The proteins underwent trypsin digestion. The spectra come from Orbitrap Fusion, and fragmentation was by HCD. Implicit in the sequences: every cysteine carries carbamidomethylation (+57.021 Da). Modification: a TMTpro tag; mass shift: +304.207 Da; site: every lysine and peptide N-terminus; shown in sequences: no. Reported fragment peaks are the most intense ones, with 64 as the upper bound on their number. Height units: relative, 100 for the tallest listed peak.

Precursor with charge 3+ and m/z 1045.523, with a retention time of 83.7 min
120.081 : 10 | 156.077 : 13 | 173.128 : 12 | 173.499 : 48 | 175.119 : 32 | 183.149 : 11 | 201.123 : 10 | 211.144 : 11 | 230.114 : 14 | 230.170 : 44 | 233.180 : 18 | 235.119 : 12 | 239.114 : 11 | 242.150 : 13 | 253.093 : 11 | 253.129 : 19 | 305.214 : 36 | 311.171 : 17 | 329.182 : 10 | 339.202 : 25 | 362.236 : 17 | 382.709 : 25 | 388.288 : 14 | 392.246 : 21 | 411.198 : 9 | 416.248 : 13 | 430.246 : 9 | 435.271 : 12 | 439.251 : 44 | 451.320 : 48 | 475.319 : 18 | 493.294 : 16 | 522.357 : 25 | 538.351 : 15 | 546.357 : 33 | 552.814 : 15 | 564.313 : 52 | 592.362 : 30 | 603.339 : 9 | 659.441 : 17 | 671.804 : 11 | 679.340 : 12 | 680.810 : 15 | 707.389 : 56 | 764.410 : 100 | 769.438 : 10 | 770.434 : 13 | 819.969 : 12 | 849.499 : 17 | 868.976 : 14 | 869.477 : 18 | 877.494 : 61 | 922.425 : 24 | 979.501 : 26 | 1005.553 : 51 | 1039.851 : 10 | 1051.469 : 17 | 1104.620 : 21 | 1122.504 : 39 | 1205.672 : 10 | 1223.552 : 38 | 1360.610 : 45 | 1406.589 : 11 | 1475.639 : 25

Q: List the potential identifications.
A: STVDGLQVTQLNVDHTAENEDELFR
ID confidence: near certain

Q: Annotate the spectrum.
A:
120.081 → imm(F)
173.128 → internal-TV-28
175.119 → y_1
201.123 → internal-TV
230.114 → internal-TQ
239.114 → internal-HT
242.150 → internal-LQ
253.093 → internal-DH
305.214 → whole tag
311.171 → internal-QVT-18
329.182 → internal-QVT
392.246 → b_1
435.271 → y_3
493.294 → b_2
564.313 → y_4
592.362 → b_3
671.804 → y_11-18^2
679.340 → y_5
680.810 → y_11^2
707.389 → b_4
764.410 → b_5
849.499 → a_6
877.494 → b_6
922.425 → y_7
1005.553 → b_7
1039.851 → precursor-17^3
1051.469 → y_8
1104.620 → b_8
1122.504 → y_9
1205.672 → b_9
1223.552 → y_10
1360.610 → y_11
1475.639 → y_12

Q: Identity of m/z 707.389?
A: The ion at m/z 707.389 is b_4, corresponding to the first 4 residues (STVD), charge 1+.

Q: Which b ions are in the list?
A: b1, b2, b3, b4, b5, b6, b7, b8 and b9.